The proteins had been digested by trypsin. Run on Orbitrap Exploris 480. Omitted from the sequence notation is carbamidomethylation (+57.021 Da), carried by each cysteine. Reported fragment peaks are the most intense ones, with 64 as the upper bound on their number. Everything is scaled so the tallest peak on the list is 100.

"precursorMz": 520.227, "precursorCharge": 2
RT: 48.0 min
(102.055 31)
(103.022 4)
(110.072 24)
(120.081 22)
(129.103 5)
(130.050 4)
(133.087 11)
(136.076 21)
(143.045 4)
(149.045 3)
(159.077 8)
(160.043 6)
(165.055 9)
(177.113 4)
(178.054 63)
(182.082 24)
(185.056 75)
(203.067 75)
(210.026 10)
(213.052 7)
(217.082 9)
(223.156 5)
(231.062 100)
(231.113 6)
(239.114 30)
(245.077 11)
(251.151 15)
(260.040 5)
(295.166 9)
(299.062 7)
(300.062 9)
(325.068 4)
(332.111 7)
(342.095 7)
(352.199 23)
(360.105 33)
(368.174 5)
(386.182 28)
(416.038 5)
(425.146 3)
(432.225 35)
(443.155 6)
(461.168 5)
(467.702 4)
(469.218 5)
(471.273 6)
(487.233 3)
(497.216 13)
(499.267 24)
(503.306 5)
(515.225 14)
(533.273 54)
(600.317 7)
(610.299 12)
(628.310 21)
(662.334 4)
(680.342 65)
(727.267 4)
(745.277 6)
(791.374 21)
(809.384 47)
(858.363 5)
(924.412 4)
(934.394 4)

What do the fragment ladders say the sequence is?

The neutral mass of the precursor (m/z 520.227, 2+) is 1038.439 Da.

y series, C-terminal residue first, counted from water plus a proton (19.018):
y1 182.082: +163.064 = Y
y2 295.166: +113.084 = L/I
y3 432.225: +137.059 = H
y4 533.273: +101.048 = T
y5 680.342: +147.069 = F
y6 809.384: +129.042 = E
y7 924.412: +115.028 = D
From the last y ion to the intact peptide (MH+): 115.03 = D

Series: b; read from: N-terminus; start: a proton (1.007):
b2 231.062: +230.055 = a mass that would fit D + D
b3 360.105: +129.043 = E
b(n) 745.277: +385.172 = unidentified residues
b(n) 858.363: +113.086 = L/I
The gap from the last b ion to the whole peptide (MH+, less water) is 163.07, which corresponds to Y

We match the spectrum to DDEFTHLY, calculated mass 1038.429 Da. These steps cannot tell L from I.

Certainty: high, 99%
Labelled peaks:
b2: 231.06
a2: 203.07
y5: 680.34
y4: 533.27
y6: 809.38
y3: 432.23
b3: 360.11
imm E: 102.06
internal TH: 239.11
internal FTH: 386.18
internal FTHL: 499.27
imm H: 110.07
y1: 182.08
internal THL: 352.20
imm F: 120.08
imm Y: 136.08
y6-H2O: 791.37
internal HL: 251.15
internal EFTH: 515.23
internal DE: 245.08
y2: 295.17
internal DE-CO: 217.08
b2-H2O: 213.05
b3-H2O: 342.10
a3: 332.11
b6: 745.28
internal HL-CO: 223.16
internal FTH-H2O: 368.17
b7: 858.36
b6-H2O: 727.27
y5-H2O: 662.33
y7: 924.41